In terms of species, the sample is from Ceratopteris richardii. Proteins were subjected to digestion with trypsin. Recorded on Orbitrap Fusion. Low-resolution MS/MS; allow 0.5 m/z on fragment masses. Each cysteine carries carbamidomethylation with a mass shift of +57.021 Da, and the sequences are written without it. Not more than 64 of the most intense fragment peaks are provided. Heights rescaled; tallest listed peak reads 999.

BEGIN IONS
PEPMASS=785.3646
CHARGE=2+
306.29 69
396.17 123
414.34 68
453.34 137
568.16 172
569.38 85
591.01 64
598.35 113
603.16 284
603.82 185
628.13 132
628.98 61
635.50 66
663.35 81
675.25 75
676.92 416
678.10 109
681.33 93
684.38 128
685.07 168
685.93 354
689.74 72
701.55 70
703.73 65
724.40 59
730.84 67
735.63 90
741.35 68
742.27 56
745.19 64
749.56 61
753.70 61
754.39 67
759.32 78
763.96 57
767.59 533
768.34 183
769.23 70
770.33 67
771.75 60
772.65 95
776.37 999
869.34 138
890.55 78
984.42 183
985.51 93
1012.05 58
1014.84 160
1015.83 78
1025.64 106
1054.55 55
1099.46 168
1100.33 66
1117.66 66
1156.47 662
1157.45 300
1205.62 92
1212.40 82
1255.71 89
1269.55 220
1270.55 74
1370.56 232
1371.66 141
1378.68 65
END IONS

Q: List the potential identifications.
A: AQTLGDDSTLDFMR
Estimated probability: 99%

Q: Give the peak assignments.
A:
- 306.29: y2
- 396.17: b4-H2O
- 414.34: b4
- 453.34: y3 or b5-H2O
- 568.16: y4 or b6-H2O
- 635.50: y11++
- 663.35: y5-H2O
- 676.92: y12-H2O++
- 681.33: y5
- 685.93: y12++
- 776.37: precursor-H2O++
- 869.34: y7
- 984.42: y8
- 985.51: y8 isotope
- 1099.46: y9
- 1100.33: y9 isotope
- 1156.47: y10
- 1157.45: y10 isotope
- 1269.55: y11
- 1270.55: y11 isotope
- 1370.56: y12
- 1371.66: y12 isotope
- 1378.68: b13-NH3

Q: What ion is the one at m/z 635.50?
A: The ion y11++ accounts for m/z 635.50: the last 11 residues (LGDDSTLDFMR), charge 2+.